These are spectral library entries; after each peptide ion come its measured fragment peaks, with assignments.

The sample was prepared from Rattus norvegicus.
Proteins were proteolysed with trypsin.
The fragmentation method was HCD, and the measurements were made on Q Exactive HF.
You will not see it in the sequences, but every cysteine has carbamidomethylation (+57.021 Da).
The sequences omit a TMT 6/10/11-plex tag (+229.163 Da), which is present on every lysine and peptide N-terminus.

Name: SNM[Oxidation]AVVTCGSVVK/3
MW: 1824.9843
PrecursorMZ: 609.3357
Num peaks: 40
101.072 9
102.055 10
110.072 100
120.081 12
133.043 18 Imm-C(cam)
136.076 11
175.119 12
230.170 57 tag ion
248.181 88
289.644 20
325.162 14
355.070 29
374.697 18
376.276 92 y_1
388.129 9
413.124 11
475.345 81 y_2
508.629 19
517.960 10
522.276 31
539.344 12
574.415 16 y_3
578.268 14
581.308 21
588.303 13
588.634 50
600.821 9
606.345 31
649.319 35 b_4
651.362 23
661.448 13 y_4
684.391 10 b_5-CH4SO
693.914 11
707.909 17
718.471 22 y_5
748.387 43 b_5
847.456 31 b_6
878.503 9 y_6
948.506 9 b_7
979.541 11 y_7
ID confidence: firm

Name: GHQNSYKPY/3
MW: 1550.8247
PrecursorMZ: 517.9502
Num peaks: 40
101.072 27 Imm-Q
102.055 14
110.072 75 Imm-H
136.076 70 Imm-Y
167.055 19
175.119 43
213.087 15
217.944 13
217.971 16
230.171 100 tag ion
232.140 22
248.181 63
276.658 18 b_3++
279.134 64 y_2
299.062 66
325.521 21
333.678 20 b_4++
345.197 20
368.190 25 b_5-H2O++
376.276 48
377.192 13 b_5++
415.034 14
423.749 45
424.252 55 b_2
425.243 19
473.781 15
487.778 47
488.272 13
509.298 17
523.295 50
524.243 33
569.341 17
604.826 15
623.353 12
628.841 17 b_7-NH3++
636.400 15 y_3
637.355 29 b_7++
639.274 21
666.381 13
736.327 39
ID confidence: firm